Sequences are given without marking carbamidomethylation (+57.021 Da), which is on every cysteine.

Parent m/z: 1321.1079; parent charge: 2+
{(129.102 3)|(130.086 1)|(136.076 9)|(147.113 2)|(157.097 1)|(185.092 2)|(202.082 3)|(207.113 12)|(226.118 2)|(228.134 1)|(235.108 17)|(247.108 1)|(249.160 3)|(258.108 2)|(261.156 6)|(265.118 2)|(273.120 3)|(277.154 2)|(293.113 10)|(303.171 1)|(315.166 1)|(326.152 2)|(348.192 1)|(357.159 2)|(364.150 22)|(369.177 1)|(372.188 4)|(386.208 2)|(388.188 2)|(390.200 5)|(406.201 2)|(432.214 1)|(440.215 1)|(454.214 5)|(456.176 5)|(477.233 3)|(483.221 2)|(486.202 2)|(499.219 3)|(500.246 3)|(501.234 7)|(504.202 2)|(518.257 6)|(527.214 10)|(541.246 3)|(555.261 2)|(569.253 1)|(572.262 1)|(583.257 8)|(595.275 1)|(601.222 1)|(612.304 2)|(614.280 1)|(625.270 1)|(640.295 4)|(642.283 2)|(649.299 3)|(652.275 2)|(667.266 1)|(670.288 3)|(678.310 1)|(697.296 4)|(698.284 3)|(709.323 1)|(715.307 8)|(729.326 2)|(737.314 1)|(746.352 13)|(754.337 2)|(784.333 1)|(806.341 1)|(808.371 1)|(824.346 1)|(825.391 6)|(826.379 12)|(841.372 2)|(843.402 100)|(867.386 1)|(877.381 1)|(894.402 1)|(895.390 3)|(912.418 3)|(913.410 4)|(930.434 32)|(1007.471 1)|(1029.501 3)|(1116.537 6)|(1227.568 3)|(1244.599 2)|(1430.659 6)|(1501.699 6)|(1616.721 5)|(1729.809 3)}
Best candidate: AYEYINSALDAGEQSVSPPMQENK - 99%
Mods: none; Formula: C113H173N29O42S; Calculated monoisotopic mass: 2640.2014 Da; Error: -0.0 ppm; Bond coverage: 21 of 23; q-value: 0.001; Protein's organism: Spodoptera frugiperda; Measured neutral mass: 2640.201 Da; Stretches of unproven order: A1-Y2, G12-E13
Matched peaks:
| m/z | ion |
|---|---|
| 147.113 | y1 |
| 261.156 | y2 |
| 390.200 | y3 |
| 518.257 | y4 |
| 649.299 | y5 |
| 746.352 | y6 |
| 843.402 | y7 |
| 930.434 | y8 |
| 1029.501 | y9 |
| 1116.537 | y10 |
| 1244.599 | y11 |
| 1430.659 | y13 |
| 1501.699 | y14 |
| 1616.721 | y15 |
| 1729.809 | y16 |
| 235.108 | b2 |
| 364.150 | b3 |
| 527.214 | b4 |
| 640.295 | b5 |
| 754.337 | b6 |
| 841.372 | b7 |
| 912.418 | b8 |
| 129.102 | y1-H2O |
| 130.086 | y1-NH3 |
| 372.188 | y3-H2O |
| 500.246 | y4-H2O |
| 501.234 | y4-NH3 |
| 729.326 | y6-NH3 |
| 825.391 | y7-H2O |
| 826.379 | y7-NH3 |
| 913.410 | y8-NH3 |
| 1227.568 | y11-NH3 |
| 678.310 | y12-H2O^2 |
| 737.314 | b6-NH3 |
| 824.346 | b7-NH3 |
| 894.402 | b8-H2O |
| 895.390 | b8-NH3 |
| 207.113 | a2 |
| 499.219 | a4 |
| 612.304 | a5 |
| 157.097 | int SP-CO |
| 185.092 | int SP |
| 202.082 | int NS |
| 228.134 | int IN |
| 249.160 | int YI-CO |
| 258.108 | int EQ |
| 265.118 | int YE-CO |
| 273.120 | int NSA |
| 277.154 | int YI |
| 293.113 | int YE |
| 315.166 | int INS |
| 326.152 | int PPM |
| 357.159 | int PMQ |
| 388.188 | int EYI-H2O |
| 406.201 | int EYI |
| 454.214 | int PPMQ |
| 456.176 | int YEY |
| 486.202 | int PMQE |
| 583.257 | int PPMQE |
| 697.296 | int PPMQEN |
| 136.076 | immonium Y |

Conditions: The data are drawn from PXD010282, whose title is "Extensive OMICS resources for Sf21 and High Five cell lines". Species listed for the study: Spodoptera frugiperda and Trichoplusia ni. Sample details: strain: Sf21; material: cells; extract: tryptic peptides, high pH reversed-phase prefractionated; method: MaxQuant Andromeda peak list, HCD FTMS. The protein sample was treated with trypsin for digestion. The software merged each recognised isotope cluster into one peak at charge 1.